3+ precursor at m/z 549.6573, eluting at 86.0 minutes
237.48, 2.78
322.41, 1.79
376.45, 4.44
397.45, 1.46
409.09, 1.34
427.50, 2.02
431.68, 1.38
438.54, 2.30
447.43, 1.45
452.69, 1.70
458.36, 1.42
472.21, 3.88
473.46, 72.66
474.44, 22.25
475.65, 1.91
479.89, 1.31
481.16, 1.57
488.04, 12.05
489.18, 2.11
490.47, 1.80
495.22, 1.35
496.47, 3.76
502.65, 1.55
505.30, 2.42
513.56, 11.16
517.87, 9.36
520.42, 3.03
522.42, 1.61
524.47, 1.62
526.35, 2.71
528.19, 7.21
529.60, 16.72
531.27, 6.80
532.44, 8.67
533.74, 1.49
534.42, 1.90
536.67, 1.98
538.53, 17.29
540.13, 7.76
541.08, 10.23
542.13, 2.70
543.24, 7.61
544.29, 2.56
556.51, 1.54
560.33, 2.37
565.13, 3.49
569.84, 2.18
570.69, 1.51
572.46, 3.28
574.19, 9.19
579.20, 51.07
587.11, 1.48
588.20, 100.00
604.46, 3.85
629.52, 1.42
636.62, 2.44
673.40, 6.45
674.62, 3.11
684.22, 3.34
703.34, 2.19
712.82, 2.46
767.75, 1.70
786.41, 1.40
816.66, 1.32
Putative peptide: VK(tmt)GDMDVTVPK(tmt)
Estimated probability: 85%
Formula: C67[13C]8H129N15[15N]2O21S; Monoisotopic mass: 1645.9479 Da; Precursor error: +1.3 ppm; Matched intensity: 66%; Bond coverage: 5 of 10; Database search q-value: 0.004; Source protein: AHNAK nucleoprotein (Ahnak, E9Q616); Species: Mus musculus; Stretches of unproven order: V1-D6
Labelled peaks: 588.20 b9^2+; 473.46 y2; 579.20 b9-H2O^2+; 474.44 y2 M+1; 538.53 b8^2+; 529.60 b8-H2O^2+; 488.04 b7^2+; 673.40 y4; 376.45 y1; 496.47 b3-H2O; 572.46 y3; 636.62 b10^2+; 438.54 b6^2+

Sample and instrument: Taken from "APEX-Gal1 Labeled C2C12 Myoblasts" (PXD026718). Species: Mus musculus. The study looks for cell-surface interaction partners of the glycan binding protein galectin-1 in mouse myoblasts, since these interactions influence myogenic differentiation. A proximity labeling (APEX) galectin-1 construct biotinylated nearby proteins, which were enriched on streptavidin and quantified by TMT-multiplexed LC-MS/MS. The enzyme used for digestion was trypsin. Instrument = Orbitrap Fusion; fragmentation = CID. Expect fragment mass errors of up to 0.5 m/z.